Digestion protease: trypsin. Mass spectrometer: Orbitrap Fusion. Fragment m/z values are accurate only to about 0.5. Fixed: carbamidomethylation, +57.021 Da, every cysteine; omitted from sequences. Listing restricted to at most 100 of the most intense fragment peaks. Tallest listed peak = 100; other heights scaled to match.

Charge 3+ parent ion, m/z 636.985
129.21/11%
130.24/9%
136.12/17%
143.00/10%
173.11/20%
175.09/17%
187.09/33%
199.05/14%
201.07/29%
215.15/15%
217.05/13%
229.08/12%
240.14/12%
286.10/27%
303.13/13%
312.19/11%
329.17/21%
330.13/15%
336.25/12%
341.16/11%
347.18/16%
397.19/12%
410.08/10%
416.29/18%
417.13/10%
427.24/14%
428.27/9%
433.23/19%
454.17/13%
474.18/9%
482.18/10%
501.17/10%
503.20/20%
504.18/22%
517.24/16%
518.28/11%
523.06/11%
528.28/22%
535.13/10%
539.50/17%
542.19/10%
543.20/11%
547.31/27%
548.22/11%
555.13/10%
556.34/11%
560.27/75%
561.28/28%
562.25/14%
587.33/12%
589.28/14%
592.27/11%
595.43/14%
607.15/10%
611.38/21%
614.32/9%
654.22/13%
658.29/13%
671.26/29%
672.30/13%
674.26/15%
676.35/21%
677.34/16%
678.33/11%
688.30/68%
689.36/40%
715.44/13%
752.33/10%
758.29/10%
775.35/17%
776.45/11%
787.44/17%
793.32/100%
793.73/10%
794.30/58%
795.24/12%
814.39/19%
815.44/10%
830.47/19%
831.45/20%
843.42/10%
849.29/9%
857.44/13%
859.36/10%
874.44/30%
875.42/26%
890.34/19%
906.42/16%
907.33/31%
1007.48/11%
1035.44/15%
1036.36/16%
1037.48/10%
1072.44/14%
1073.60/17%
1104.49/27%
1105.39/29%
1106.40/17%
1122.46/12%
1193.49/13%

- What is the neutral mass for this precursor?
  That works out to 1907.933 Da: (m/z − 1.00728) × 3.

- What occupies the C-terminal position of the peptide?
  Arginine (R).

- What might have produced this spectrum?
  RYPSSSDLESVQGSLQR
Confidence in the match: 99%

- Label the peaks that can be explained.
  136.12: immonium Y, 175.09: y1, 286.10: y2-NH3, 303.13: y2, 397.19: b7++, 416.29: y3, 503.20: y4, 504.18: b4, 543.20: y5-NH3, 560.27: y5, 561.28: y5 iso1, 611.38: b11++, 671.26: y6-NH3, 672.30: y6-NH3 iso1, 688.30: y6, 689.36: y6 iso1, 787.44: y7, 793.32: b7, 874.44: y8, 906.42: b8, 1035.44: b9, 1104.49: b10-H2O, 1122.46: b10

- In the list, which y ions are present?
  y1, y2, y3, y4, y5, y6, y7 and y8.